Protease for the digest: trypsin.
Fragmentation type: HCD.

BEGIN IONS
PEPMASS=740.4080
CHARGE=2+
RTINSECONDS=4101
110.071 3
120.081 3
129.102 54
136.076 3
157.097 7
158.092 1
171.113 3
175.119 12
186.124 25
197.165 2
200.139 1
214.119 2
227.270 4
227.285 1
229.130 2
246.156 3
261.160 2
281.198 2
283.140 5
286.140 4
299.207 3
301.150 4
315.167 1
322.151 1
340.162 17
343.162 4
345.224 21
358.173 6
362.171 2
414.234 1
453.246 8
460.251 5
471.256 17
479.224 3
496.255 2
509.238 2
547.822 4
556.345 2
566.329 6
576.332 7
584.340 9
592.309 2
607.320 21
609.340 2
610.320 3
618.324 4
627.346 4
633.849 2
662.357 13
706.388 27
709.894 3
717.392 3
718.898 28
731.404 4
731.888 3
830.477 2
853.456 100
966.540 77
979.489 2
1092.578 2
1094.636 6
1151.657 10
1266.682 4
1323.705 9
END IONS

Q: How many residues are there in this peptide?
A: Residue count: 13.

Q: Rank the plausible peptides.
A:
1. (+43.01)-IGDGKIFVFDVAR (prob. 90%)

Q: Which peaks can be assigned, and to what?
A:
175.119	y1 +R
246.156	y2 +A
345.224	y3 +V
460.251	y4 +D
607.320	y5 +F
706.388	y6 +V
853.456	y7 +F
966.540	y8 +I
1094.636	y9 +K
547.822	y9^2
1151.657	y10 +G
576.332	y10^2
1266.682	y11 +D
633.849	y11^2
1323.705	y12 +G
662.357	y12^2
157.097	b1 +(+43.01)-I
214.119	b2 +G
627.346	b6
158.092	y1-NH3
229.130	y2-NH3
496.255	b5-H2O
609.340	b6-H2O
610.320	b6-NH3
129.102	a1
186.124	a2
301.150	a3
731.888	precursor-NH3^2
171.113	VA internal
261.160	IF internal
286.140	DVA internal
299.207	GKI internal
358.173	GDGK internal
362.171	VFD internal
414.234	DGKI internal
509.238	FVFD internal
120.081	imm. F

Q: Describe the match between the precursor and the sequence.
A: The error is +9.0 ppm relative to the theoretical m/z of 740.4014.

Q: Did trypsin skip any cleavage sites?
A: Yes, 1: after K5.